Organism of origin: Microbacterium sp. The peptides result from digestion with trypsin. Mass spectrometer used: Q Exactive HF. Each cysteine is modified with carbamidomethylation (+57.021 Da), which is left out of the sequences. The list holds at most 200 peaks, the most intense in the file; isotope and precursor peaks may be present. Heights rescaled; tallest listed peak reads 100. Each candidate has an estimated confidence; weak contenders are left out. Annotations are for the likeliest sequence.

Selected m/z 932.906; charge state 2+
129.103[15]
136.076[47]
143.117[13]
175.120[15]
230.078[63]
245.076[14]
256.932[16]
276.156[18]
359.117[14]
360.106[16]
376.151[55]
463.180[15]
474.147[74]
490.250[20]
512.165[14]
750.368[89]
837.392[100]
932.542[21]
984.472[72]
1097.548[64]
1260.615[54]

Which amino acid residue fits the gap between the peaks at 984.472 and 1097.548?
The observed gap, 113.076, agrees with the residue mass of leucine or isoleucine (L/I), 113.084.

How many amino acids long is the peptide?
Peptide length = 15 residues.

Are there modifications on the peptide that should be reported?
No modifications to list.

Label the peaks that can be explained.
m/z 129.10: y1-18
m/z 136.08: Y immonium
m/z 230.08: b2
m/z 245.08: DE internal
m/z 276.16: y2
m/z 359.12: b3
m/z 360.11: DED internal
m/z 376.15: PYD internal
m/z 463.18: SPYD internal
m/z 474.15: b4
m/z 490.25: y4
m/z 750.37: y6
m/z 837.39: y7
m/z 984.47: y8
m/z 1097.55: y9
m/z 1260.62: y10

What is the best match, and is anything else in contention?
1. NDEDMYLFSPYDVEK 99%

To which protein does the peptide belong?
Ribonucleoside-diphosphate reductase (nrdE, A0AAJ5VEI5, Microbacterium maritypicum), residues 304 to 318 (other genes whose proteins hold it: 1).

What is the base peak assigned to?
m/z: 837.392 | Ion: y7 | Description: the last 7 residues (SPYDVEK), charge 1+